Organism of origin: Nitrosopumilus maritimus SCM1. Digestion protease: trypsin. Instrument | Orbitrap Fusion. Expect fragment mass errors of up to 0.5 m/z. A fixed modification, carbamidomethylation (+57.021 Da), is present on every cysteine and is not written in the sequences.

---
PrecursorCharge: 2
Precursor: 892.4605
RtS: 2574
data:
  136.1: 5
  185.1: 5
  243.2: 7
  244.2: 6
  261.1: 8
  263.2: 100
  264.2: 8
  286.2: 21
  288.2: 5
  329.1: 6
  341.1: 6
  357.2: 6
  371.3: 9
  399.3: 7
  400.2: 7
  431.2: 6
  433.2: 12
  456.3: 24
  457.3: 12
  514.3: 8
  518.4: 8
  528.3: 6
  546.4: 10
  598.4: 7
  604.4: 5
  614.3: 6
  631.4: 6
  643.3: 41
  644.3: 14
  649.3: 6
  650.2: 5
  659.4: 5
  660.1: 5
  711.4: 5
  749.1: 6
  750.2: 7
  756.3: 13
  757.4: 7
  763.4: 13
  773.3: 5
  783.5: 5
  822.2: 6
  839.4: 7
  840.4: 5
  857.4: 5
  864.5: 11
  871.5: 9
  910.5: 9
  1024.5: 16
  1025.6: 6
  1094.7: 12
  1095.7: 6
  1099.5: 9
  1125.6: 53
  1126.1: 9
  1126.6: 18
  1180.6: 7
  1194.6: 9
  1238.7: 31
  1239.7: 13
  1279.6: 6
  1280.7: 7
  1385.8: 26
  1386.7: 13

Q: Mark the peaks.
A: 288.2 = y2+, 763.4 = y7+, 864.5 = y8+, 1024.5 = y9+, 1125.6 = y10+, 1238.7 = y11+, 1385.8 = y12+, 286.2 = b3+, 399.3 = b4+, 546.4 = b5+, 659.4 = b6+, 456.3 = y4-H2O+, 528.3 = b5-H2O+, 371.3 = a4+, 518.4 = a5+, 631.4 = a6+, 1025.6 = y9+ iso1, 1239.7 = y11+ iso1, 1386.7 = y12+ iso1

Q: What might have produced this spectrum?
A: LGDIFITCTGMTSVIR
Confidence: confident